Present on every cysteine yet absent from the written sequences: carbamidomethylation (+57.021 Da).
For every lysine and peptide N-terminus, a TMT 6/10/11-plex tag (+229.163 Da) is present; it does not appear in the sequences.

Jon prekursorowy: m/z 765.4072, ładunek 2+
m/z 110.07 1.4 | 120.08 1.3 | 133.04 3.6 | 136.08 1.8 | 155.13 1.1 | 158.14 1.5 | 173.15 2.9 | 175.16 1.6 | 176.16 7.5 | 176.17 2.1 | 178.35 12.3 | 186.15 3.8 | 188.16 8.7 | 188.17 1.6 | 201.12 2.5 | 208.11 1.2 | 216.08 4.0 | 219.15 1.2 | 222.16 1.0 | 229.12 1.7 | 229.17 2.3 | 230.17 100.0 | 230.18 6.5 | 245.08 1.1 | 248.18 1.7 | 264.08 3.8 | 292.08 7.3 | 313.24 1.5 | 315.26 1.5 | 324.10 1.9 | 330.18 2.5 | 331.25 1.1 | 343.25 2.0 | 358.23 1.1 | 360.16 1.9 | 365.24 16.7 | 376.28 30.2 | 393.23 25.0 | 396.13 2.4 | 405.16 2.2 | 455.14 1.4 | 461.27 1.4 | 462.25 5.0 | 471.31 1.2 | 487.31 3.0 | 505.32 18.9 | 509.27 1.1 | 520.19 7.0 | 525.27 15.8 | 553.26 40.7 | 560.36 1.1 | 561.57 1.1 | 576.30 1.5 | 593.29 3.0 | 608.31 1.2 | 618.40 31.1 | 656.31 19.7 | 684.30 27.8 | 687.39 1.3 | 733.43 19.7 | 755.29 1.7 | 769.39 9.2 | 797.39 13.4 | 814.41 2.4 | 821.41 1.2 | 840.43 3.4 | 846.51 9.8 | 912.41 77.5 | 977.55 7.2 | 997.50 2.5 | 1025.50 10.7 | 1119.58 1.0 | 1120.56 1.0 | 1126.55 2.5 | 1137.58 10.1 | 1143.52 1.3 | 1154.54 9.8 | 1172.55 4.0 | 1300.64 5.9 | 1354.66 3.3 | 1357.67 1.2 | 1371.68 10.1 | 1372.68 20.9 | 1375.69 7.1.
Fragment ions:
133.04: Imm-C(cam)
136.08: Imm-Y
201.12: int. ID-CO
229.12: int. ID
230.17: cleaved tag
264.08: int. CM-CO
292.08: int. CM
360.16: int. MID
365.24: a1
376.28: y1
393.23: b1
405.16: int. CMI
487.31: y2-H2O
505.32: y2
520.19: int. CMID
525.27: a2
553.26: b2
618.40: y3
656.31: a3
684.30: b3
733.43: y4
769.39: a4
797.39: b4
846.51: y5
912.41: b5
977.55: y6
997.50: a6
1025.50: b6
1119.58: y7-H2O
1120.56: y7-NH3
1126.55: a7
1137.58: y7
1154.54: b7
Best candidate: YCMIDIEK 0.99
Precursor mass error: -2.4 ppm
Cleavages seen: 7 of 7
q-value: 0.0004
Observed mass: 1528.800 Da
Peptide ends: one end was not made by the enzyme

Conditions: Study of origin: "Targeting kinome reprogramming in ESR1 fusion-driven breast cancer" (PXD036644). Species listed for the study: Homo sapiens and Mus musculus. Sample details: material: patient-derived xenograft tumor; clinical group: ER-positive breast cancer; fraction: 05. Protein digestion was performed with trypsin. Spectra were acquired by HCD fragmentation; the instrument was LTQ Orbitrap.